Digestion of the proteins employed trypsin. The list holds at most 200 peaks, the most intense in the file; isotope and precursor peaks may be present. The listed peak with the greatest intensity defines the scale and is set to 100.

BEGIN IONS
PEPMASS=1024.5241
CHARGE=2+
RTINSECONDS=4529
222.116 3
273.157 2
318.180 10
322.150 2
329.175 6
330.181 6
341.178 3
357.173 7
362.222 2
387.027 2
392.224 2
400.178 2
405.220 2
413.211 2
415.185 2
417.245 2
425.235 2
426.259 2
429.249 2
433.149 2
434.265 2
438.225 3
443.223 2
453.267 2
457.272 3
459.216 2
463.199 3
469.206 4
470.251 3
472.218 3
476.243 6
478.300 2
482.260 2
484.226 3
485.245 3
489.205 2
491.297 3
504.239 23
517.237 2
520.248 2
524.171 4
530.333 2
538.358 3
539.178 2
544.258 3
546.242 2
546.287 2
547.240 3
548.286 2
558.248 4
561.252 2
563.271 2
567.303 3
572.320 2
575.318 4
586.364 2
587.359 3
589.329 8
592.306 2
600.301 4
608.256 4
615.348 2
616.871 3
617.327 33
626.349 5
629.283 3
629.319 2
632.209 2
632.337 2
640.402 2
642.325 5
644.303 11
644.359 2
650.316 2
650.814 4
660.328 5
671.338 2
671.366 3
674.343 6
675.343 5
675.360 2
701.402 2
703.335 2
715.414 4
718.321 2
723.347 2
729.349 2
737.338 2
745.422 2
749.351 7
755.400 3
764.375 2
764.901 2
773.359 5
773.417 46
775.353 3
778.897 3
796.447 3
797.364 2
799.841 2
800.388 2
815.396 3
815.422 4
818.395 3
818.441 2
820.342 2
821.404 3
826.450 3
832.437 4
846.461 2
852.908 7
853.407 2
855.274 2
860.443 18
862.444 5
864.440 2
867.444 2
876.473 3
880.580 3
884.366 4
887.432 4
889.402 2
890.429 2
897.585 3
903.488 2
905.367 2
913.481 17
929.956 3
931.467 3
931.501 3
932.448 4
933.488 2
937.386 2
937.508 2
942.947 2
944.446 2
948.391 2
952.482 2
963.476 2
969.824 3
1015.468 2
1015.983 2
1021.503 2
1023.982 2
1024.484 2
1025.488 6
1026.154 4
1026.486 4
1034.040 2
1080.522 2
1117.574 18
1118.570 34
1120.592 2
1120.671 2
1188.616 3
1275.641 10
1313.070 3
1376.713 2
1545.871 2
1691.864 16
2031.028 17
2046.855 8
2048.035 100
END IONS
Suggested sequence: GADIFIGVSAPGTLTQDMVR, probability 99%
Molecular formula: C89H146N24O29S | Monoisotopic mass: 2047.0408 Da | Precursor error: -3.5 ppm | Bond coverage: 12 of 19 | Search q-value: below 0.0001 | Observed mass: 2047.034 Da | Stretches of unproven order: G1-I4, P11-G12, T15-Q16, M18-R20
Identified fragments: 318.180 FIG internal, 357.173 b4, 405.220 y3, 417.245 FIGV internal, 504.239 b5, 520.248 y4, 589.329 a6, 617.327 b6, 629.319 y12-H2O++, 674.343 b7, 675.343 b7 13C, 745.422 a8, 749.351 y6, 755.400 b8-H2O, 773.417 b8, 860.443 b9, 862.444 y7, 903.488 a10, 913.481 b10-H2O, 931.501 b10, 963.476 y8, 1117.574 y10, 1188.616 y11, 1275.641 y12, 1691.864 y16, 2048.035 precursor